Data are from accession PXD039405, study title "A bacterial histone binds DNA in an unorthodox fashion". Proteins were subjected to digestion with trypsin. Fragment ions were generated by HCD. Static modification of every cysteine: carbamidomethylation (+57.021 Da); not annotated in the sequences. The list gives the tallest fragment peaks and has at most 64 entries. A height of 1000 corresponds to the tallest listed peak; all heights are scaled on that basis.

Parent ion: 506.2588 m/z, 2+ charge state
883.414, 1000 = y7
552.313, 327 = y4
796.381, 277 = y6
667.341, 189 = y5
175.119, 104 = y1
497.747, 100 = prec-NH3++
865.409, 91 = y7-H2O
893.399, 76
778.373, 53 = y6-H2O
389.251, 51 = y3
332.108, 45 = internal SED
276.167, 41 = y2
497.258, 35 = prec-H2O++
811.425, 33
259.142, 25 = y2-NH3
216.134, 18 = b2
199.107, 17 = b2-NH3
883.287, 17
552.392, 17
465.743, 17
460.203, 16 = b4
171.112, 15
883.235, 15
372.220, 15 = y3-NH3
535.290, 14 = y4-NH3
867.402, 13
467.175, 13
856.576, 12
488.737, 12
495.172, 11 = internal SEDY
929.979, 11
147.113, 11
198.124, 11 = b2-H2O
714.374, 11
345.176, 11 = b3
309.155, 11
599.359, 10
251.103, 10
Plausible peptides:
  KSEDYLTR, 99%
Molecular formula: C43H70N12O16; Precursor error: -0.2 ppm; Intensity explained: 89%; Backbone bonds with an ion: 7 of 7; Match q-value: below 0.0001; Species: Bdellovibrio bacteriovorus; Order not shown by the fragments: none